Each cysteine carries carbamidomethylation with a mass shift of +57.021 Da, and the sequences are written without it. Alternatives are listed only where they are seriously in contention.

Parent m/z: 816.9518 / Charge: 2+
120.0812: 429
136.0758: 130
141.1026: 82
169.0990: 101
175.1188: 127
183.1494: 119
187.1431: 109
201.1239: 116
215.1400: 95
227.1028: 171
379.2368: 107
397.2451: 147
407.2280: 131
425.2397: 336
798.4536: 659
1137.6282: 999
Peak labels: 175.1188 y1, 798.4536 y8, 1137.6282 y11, 425.2397 b4, 407.2280 b4-H2O, 397.2451 a4, 141.1026 int. AP-CO, 169.0990 int. AP, 187.1431 int. TI-CO, 201.1239 int. VT, 215.1400 int. TI, 227.1028 int. PE
Interpretation: [Gln->pyro-Glu]-QVTIAPELPGGLDAIR, probability 0.90
Mods: cyclisation to pyroglutamate on the N-terminus; Error: +0.5 ppm; Measured neutral mass: 1631.889 Da; Residues the ladder does not order: Q1-I4, P6-L8, P9-I15

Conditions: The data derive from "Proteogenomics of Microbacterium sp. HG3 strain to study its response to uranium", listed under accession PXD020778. Species of origin: Microbacterium sp. The sample: strain: HG3. The protease here was trypsin. Instrument = Q Exactive HF.